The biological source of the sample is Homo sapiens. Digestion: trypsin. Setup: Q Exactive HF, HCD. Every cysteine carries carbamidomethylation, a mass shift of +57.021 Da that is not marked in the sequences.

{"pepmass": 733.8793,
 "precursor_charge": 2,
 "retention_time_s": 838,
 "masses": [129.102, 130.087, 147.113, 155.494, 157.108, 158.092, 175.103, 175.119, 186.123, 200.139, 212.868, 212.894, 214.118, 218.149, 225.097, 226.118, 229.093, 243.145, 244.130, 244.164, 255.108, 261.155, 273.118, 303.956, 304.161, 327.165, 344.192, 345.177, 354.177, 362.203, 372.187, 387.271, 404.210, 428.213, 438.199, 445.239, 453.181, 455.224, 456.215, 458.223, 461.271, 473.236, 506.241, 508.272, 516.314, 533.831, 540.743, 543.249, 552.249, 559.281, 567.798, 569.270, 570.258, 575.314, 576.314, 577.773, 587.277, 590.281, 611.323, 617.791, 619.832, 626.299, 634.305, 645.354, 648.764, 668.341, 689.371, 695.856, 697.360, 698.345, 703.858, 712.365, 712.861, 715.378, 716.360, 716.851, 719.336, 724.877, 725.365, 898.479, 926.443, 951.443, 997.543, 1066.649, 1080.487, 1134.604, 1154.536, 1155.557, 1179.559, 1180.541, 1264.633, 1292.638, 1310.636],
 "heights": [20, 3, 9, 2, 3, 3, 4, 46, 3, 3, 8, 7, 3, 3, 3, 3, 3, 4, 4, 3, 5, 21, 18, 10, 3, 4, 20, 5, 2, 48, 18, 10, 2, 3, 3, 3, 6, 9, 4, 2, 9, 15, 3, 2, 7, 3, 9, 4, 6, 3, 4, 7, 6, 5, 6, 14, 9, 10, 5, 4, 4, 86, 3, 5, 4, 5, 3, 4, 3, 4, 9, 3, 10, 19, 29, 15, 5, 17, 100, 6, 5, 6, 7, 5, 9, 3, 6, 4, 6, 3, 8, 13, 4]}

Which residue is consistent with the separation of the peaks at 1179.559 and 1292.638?
Gap 113.079: leucine or isoleucine (L/I), residue mass 113.084.

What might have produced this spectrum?
NNSHVNREEVIR (99%)

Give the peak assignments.
157.108 -> y(1)-H2O; 158.092 -> y(1)-NH3; 175.119 -> y(1); 229.093 -> b(2); 387.271 -> y(3); 453.181 -> b(4); 516.314 -> y(4); 540.743 -> b(9)^2+; 552.249 -> b(5); 567.798 -> y(9)-NH3^2+; 576.314 -> y(9)^2+; 590.281 -> b(10)^2+; 611.323 -> y(10)-NH3^2+; 619.832 -> y(10)^2+; 645.354 -> y(5); 668.341 -> y(11)-NH3^2+; 724.877 -> p-H2O^2+; 725.365 -> p-NH3^2+; 898.479 -> y(7)-NH3; 951.443 -> b(8); 997.543 -> y(8)-NH3; 1080.487 -> b(9); 1134.604 -> y(9)-NH3; 1179.559 -> b(10); 1264.633 -> a(11); 1292.638 -> b(11)

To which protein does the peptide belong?
THUMP domain-containing protein 1 (THUMPD1, Q9NXG2), residues 204 to 215.

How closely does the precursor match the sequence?
The error is +3.7 ppm, given a calculated m/z of 733.8766.